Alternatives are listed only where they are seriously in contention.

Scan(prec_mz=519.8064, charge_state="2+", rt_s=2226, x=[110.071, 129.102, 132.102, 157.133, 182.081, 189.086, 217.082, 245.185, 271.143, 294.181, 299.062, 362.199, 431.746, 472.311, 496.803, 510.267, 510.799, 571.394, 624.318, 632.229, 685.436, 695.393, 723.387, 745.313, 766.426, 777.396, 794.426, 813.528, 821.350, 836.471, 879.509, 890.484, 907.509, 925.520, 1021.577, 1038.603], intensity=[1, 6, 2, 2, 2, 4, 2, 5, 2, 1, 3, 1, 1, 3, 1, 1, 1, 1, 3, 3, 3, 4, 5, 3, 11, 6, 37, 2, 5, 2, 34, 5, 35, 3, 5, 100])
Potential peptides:
- (pyro)-QNKNRVAIL	0.99
PTMs: cyclisation to pyroglutamate on the N-terminus
Chemical formula: C45H79N15O13
Precursor mass error: +0.1 ppm
Backbone bonds with an ion: 7 of 8
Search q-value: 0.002
Order not fixed by the main ion series: Q1-N2
Peak assignments:
y1+ 132.102
y2+ 245.185
b6++ 362.199
precursor-H2O++ 510.799
y5+ 571.394
b5+ 624.318
y6+ 685.436
a6+ 695.393
b6+ 723.387
a7+ 766.426
b7-NH3+ 777.396
b7+ 794.426
y7+ 813.528
a8+ 879.509
b8-NH3+ 890.484
b8+ 907.509
precursor+ 1038.603

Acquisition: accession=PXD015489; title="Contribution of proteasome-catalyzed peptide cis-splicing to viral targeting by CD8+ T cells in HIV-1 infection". The specimen is from Homo sapiens. Recorded for this sample: strain: C8166; material: T cell line cells; treatment: HIV-1 IIIB infection; extract: HLA class I-bound peptides (W6/32 immunoprecipitation). The experiment did not involve protease digestion of the sample. The experiment used Orbitrap Fusion Lumos as its mass spectrometer.